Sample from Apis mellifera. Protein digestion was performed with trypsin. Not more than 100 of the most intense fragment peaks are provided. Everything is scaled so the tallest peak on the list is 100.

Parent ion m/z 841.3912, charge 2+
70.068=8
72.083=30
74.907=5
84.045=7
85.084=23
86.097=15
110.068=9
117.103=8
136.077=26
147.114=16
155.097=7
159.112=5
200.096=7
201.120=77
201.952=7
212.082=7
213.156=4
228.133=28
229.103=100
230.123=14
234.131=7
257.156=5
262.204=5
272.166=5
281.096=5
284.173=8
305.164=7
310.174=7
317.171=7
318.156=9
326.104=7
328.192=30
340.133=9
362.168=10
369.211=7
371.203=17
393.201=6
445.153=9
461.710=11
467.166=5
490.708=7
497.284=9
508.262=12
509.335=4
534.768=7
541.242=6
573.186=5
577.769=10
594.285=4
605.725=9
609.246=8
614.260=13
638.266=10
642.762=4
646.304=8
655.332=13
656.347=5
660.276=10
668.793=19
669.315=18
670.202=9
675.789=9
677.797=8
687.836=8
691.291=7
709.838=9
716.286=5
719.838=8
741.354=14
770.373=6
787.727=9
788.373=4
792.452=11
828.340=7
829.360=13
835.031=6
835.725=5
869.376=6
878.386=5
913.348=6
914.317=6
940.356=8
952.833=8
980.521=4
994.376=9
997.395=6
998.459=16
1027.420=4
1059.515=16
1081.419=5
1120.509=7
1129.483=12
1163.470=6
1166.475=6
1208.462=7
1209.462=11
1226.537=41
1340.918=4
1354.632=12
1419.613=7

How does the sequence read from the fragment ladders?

Precursor m/z 841.3912 at 2+ works out to 1680.768 Da neutral mass.

From a start of water plus a proton (19.018), the y ions read from the C-terminal end:
y1 147.114: +128.096 = K
y2 284.173: +137.059 = H
y3 371.203: +87.030 = S
y4 508.262: +137.059 = H
y5 655.332: +147.070 = F
y6 770.373: +115.041 = D
y8 998.459: +228.086 = perhaps M + P, or N + N (order unknown)
y9 1129.483: +131.024 = M
y10 1226.537: +97.054 = P
From the last y ion to the whole peptide (MH+): 455.24 = an unread stretch

Partial sequence: <gap 455.24>PM<gap 228.086>DFHSHK.

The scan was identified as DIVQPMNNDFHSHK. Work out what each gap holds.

DIVQ weighs 455.238, for the gap of 455.24.
NN weighs 228.086, for the gap of 228.086.
Calculated mass 1680.768 Da; observed 1680.768 Da.

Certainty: 0.99
Fragment matches: imm(P) at 70.07, imm(V) at 72.08, imm(Q-NH3) at 84.05, imm(L/I) at 86.10, y1 at 147.11, a2 at 201.12, y2 at 284.17, b3-H2O at 310.17, b3 at 328.19, y3 at 371.20, y8-H2O^2+ at 490.71, y4 at 508.26, y5 at 655.33, y11-H2O^2+ at 668.79, y11-NH3^2+ at 669.32, y11^2+ at 677.80, b12-NH3^2+ at 691.29, y6 at 770.37, y8 at 998.46, b9 at 1027.42, y9 at 1129.48, y10 at 1226.54, y11 at 1354.63